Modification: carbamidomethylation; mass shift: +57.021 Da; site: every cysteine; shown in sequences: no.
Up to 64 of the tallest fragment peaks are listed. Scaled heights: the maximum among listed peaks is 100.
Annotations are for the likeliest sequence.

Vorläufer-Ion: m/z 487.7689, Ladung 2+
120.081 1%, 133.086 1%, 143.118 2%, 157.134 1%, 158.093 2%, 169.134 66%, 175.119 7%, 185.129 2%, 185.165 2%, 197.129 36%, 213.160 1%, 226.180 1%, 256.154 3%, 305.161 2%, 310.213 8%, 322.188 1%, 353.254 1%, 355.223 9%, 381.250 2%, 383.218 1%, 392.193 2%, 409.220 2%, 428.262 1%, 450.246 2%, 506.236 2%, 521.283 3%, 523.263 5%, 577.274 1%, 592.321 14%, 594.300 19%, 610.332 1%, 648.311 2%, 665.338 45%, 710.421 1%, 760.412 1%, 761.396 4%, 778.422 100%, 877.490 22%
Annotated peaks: immonium F (120.081), internal-LA-CO (157.134), y1-NH3 (158.093), a2 (169.134), y1 (175.119), internal-LA (185.129), internal-VL-CO (185.165), b2 (197.129), internal-VL (213.160), y2-NH3 (305.161), b3 (310.213), y2 (322.188), a4 (353.254), b4 (381.250), y3-NH3 (392.193), y3 (409.220), y4-NH3 (506.236), y4 (523.263), y5-NH3 (577.274), y5 (594.300), y6-NH3 (648.311), y6 (665.338), y7-H2O (760.412), y7-NH3 (761.396), y7 (778.422), y8 (877.490)
Candidate peptides:
#1 PVLAANSFR, probability 90%
PTMs: none | Bond coverage: 8 of 8 | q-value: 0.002 | Neutral mass: 973.523 Da

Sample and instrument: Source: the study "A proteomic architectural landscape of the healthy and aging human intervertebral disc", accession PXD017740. Derived from Homo sapiens. Sample conditions: material: intervertebral disc; extract: 4M guanidine hydrochloride extract, tryptic peptides; fraction: high pH reversed-phase fraction 2. Cleavage enzyme: trypsin. Instrument = Orbitrap Fusion Lumos; fragmentation = HCD.